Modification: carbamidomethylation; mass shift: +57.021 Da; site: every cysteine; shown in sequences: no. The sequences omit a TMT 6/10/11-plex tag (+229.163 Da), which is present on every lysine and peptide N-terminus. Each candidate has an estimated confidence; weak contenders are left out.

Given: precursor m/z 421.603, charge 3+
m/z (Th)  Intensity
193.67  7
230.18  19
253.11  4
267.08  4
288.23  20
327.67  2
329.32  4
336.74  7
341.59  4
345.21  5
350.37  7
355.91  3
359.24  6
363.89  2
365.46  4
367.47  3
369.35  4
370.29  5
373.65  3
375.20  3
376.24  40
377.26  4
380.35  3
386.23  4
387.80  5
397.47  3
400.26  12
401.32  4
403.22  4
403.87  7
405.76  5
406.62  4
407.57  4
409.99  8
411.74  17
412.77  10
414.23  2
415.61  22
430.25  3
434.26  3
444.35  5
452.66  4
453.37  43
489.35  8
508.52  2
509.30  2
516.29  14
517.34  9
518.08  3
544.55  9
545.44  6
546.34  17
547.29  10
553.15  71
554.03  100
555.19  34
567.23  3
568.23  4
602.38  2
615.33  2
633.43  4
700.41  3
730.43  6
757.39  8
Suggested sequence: RFPSGIK [0.99]
Calculated monoisotopic mass: 1261.7912 Da | Share of listed intensity explained: 19% | Protein: Alpha-galactosidase (Gla, A0ABK0LNX9) | Taxon: Rattus norvegicus | Neutral mass: 1261.787 Da | Residues whose order the peaks leave open: none
Assigned peaks:
* 376.24 = y_1
* 377.26 = y_1 M+1
* 386.23 = b_1
* 415.61 = precursor-H2O 3+
* 489.35 = y_2
* 516.29 = b_2-NH3
* 546.34 = y_3
* 602.38 = a_3
* 633.43 = y_4
* 730.43 = y_5

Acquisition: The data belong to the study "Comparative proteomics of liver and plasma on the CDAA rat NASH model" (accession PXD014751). The sample derives from Rattus norvegicus. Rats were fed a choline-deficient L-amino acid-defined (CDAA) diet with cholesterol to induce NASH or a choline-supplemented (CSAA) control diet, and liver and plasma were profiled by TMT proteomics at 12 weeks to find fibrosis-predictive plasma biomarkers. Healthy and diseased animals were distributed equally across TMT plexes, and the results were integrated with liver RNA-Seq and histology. The sample: strain: Han Wistar (RjHan:WI); time: 12 weeks on diet; diet: CDAA and CSAA animals mixed in one TMT plex. Protein cleavage by trypsin. Acquisition details: instrument Orbitrap Fusion Lumos, fragmentation CID. Fragment tolerance: 0.5 m/z.